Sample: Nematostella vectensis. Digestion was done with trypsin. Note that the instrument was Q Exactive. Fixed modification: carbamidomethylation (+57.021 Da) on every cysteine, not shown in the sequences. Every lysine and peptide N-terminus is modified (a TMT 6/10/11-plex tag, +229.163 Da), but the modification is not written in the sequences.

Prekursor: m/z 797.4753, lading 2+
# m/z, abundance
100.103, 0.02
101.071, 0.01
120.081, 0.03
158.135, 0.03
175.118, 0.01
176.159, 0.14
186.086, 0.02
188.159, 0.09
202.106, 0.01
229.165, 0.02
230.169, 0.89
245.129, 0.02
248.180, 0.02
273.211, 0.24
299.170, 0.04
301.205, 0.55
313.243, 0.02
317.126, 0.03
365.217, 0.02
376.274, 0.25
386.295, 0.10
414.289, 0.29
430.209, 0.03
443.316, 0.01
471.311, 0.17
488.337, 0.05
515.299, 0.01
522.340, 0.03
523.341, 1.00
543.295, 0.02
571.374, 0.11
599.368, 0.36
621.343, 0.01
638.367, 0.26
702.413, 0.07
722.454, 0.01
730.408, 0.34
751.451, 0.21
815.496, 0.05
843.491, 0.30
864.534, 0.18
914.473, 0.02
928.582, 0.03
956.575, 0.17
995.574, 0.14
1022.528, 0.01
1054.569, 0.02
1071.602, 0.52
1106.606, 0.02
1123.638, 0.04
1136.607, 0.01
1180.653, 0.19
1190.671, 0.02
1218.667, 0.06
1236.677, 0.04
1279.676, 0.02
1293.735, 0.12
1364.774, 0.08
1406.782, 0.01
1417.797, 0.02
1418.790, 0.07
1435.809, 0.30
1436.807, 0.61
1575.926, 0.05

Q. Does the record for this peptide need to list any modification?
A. No modification to report.

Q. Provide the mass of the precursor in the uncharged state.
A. 1592.936 Da = 2 × (m/z − 1.00728).

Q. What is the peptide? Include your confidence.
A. ALGQMLLDFK, almost certain

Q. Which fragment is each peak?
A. y1 376.274; y2 523.341; y3 638.367; y4 751.451; y5 864.534; y6 995.574; y7 1123.638; y8 1180.653; y9 1293.735; b1 301.205; b2 414.289; b3 471.311; b4 599.368; b5 730.408; b6 843.491; b7 956.575; b8 1071.602; b9 1218.667; y3-NH3 621.343; y7-NH3 1106.606; b8-NH3 1054.569; a1 273.211; a2 386.295; a3 443.316; a4 571.374; a5 702.413; a6 815.496; a7 928.582; a9 1190.671; int(GQ) 186.086; int(ML) 245.129; int(LGQ) 299.170; int(GQM) 317.126; int(LGQM) 430.209; imm. Q 101.071; imm. F 120.081; whole tag 230.169

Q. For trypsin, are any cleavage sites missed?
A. No.